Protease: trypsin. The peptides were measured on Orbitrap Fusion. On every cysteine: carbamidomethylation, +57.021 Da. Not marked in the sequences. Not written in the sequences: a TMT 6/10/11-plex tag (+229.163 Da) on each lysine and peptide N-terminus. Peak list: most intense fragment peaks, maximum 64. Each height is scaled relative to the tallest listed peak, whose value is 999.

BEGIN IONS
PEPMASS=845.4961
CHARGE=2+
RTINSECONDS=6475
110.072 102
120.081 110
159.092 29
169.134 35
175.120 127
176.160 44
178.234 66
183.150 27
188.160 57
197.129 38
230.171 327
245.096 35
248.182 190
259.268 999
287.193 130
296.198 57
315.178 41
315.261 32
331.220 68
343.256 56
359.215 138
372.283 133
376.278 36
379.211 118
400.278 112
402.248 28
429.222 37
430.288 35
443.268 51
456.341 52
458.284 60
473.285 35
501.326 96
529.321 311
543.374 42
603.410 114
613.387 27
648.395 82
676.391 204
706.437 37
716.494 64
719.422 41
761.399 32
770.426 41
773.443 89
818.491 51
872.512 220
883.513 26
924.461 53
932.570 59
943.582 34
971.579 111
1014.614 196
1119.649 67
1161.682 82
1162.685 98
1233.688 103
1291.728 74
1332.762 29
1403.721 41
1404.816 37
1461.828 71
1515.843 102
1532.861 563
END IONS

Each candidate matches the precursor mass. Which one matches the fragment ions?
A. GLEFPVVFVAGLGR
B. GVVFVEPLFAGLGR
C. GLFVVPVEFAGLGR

A; GLEFPVVFVAGLGR. Per candidate, the matched b and y ions number 14 for A, 4 for B and 5 for C.

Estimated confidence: secure, 99%
Peak assignments: 120.08 is imm(F), 175.12 is y1, 230.17 is intact tag, 287.19 is b1, 296.20 is internal-PVV, 372.28 is a2, 400.28 is b2, 402.25 is y4, 443.27 is internal-FPVV, 473.29 is y5, 501.33 is a3, 529.32 is b3, 648.40 is a4, 676.39 is b4, 719.42 is y7, 773.44 is b5, 818.49 is y8, 872.51 is b6, 943.58 is a7, 971.58 is b7, 1014.61 is y10, 1161.68 is y11, 1162.69 is y11 iso1